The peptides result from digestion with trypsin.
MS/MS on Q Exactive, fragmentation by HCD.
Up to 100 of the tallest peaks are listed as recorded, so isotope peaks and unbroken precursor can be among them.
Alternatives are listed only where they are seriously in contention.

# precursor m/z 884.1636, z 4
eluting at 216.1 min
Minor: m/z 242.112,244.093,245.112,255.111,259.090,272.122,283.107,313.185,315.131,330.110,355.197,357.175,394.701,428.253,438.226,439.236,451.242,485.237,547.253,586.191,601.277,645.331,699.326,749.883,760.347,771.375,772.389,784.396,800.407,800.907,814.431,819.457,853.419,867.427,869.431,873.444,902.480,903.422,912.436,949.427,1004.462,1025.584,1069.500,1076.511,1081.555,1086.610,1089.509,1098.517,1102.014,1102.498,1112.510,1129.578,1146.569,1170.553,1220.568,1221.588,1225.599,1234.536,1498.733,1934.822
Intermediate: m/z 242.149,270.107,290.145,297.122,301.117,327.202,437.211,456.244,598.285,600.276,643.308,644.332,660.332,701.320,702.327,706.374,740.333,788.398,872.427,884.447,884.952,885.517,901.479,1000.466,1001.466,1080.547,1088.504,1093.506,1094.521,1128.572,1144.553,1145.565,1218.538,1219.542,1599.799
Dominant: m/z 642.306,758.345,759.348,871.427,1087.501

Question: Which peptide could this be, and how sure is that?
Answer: M(ox)KEAALQIAGDPSGITPGDC(cam)SSLMSEIGTYFDR
Reliability: very strong
Runners-up: none in contention

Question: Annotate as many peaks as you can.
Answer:
internal-PSG	242.112
internal-LQ	242.149
internal-AGD	244.093
internal-GDP	270.107
internal-EAA	272.122
y(2)	290.145
internal-ALQ	313.185
internal-PSGI	355.197
internal-IAGD	357.175
b(7)++	394.701
y(3)	437.211
b(8)++	451.242
internal-PSGIT	456.244
b(5)	547.253
y(4)	600.276
y(4) iso1	601.277
b(6)	660.332
y(5)	701.320
y(5) iso1	702.327
y(6)-H2O	740.333
b(15)++	749.883
y(6)	758.345
y(6) iso1	759.348
y(6) iso2	760.347
b(7)-NH3	771.375
b(7)	788.398
b(16)++	800.407
b(16)++ iso1	800.907
y(7)-H2O	853.419
y(7)	871.427
y(7) iso1	872.427
b(8)	901.479
b(8) iso1	902.480
y(8)	1000.466
y(8) iso1	1001.466
y(9)-H2O	1069.500
y(9)	1087.501
y(9) iso1	1088.504
y(9) iso2	1089.509
b(22)++	1102.014
b(11)	1144.553
b(11) iso1	1145.565
b(11) iso2	1146.569
y(10)	1218.538
y(10) iso1	1219.542
b(15)	1498.733
b(16)	1599.799
y(17)	1934.822

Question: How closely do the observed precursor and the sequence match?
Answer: A theoretical m/z of 884.1613 puts the error at +2.6 ppm.

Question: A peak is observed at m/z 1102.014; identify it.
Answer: The signal at m/z 1102.014 is annotated b(22)++: the first 22 residues (MKEAALQIAGDPSGITPGDCSS), charge 2+.

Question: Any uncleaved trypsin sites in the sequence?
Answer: Count: 1. Location: after K2.

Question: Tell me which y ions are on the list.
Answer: y2, y3, y4, y5, y6, y7, y8, y9, y10 and y17.